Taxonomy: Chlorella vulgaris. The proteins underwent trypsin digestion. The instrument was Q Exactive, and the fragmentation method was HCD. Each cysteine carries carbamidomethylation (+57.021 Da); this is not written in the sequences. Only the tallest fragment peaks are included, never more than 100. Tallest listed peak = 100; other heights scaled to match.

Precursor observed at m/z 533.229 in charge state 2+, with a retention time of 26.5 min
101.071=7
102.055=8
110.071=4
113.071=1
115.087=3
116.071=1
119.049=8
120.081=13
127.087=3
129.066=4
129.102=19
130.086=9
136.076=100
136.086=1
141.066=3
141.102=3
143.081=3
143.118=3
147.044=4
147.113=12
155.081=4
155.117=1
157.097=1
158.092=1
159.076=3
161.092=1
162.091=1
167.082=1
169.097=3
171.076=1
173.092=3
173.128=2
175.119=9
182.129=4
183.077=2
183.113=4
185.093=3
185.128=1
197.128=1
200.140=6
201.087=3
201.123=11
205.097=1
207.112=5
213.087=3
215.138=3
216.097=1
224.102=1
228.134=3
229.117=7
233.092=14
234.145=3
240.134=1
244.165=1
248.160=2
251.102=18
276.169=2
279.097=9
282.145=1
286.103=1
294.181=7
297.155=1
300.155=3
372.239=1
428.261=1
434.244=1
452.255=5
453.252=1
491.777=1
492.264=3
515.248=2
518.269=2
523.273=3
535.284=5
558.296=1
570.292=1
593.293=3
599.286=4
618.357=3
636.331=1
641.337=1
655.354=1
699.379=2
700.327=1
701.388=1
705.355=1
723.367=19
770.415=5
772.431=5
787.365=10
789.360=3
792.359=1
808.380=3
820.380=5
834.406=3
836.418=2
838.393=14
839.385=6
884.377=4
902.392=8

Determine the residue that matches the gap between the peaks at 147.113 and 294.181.
Gap 147.068: phenylalanine (F), residue mass 147.068.

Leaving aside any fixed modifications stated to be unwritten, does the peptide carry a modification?
Yep: oxidation on M5.

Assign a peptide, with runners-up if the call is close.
{"YDSTM(ox)GTFK": 0.90}

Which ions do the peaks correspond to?
120.081 (immonium F); 129.102 (y1-H2O); 130.086 (y1-NH3); 136.076 (immonium Y); 141.066 (GT-H2O internal); 147.113 (y1); 159.076 (GT internal); 251.102 (a2); 276.169 (y2-H2O); 279.097 (b2); 294.181 (y2); 434.244 (y4-H2O); 535.284 (y5-CH4SO); 599.286 (y5); 636.331 (y6-CH4SO); 700.327 (y6); 723.367 (y7-CH4SO); 787.365 (y7); 838.393 (y8-CH4SO); 884.377 (y8-H2O); 902.392 (y8)

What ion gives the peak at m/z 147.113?
That peak, m/z 147.113, is y1: the last residue (K), charge 1+.

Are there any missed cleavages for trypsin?
No missed sites.

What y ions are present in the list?
y1, y2, y5, y6, y7 and y8.